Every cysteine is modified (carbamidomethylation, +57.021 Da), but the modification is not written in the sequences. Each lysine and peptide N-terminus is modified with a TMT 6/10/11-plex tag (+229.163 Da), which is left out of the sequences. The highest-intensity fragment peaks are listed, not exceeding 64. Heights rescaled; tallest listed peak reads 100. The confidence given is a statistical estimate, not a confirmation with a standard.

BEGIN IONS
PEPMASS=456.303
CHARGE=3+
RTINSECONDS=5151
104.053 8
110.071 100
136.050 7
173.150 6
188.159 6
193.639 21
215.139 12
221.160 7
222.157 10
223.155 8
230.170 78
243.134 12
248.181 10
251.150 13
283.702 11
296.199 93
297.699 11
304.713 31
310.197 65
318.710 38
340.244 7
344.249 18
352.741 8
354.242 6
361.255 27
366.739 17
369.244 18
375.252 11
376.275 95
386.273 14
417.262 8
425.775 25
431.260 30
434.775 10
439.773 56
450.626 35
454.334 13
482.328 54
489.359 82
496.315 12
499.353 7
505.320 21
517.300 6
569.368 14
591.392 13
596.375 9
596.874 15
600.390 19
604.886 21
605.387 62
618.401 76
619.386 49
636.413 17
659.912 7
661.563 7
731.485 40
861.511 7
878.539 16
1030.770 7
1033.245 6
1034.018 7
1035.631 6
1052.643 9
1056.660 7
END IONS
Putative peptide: RLHLELK [possible, 50%] or RIHLEIK [possible, 50%]
The sequence fits with Ile and with Leu.
Neutral mass: 1365.887 Da
Fragment assignments for the first candidate:
immonium H	110.071
b1^2	193.639
internal LE-CO	215.139
internal LH-CO	223.155
cleaved tag	230.170
internal LE	243.134
internal LH	251.150
b3-NH3^2	310.197
b3^2	318.710
b4-NH3^2	366.739
b4^2	375.252
y1	376.275
b1	386.273
b5-NH3^2	431.260
y5^2	434.775
b5^2	439.773
parent-NH3^3	450.626
b2-NH3	482.328
y2	489.359
b6^2	496.315
b2	499.353
y3-H2O	600.390
y3	618.401
b3-NH3	619.386
b3	636.413
y4	731.485
b5-NH3	861.511
b5	878.539

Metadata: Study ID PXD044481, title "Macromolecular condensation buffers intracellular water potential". The sample was obtained from Mus musculus. Experimental condition: material: primary lung fibroblasts; tmt channels: control, hypoosmotic, hyperosmotic, low temperature, high temperature (duplicates) mixed in one run. Peptides were produced with trypsin as the protease. Fragment spectra were generated by HCD and measured on Q Exactive.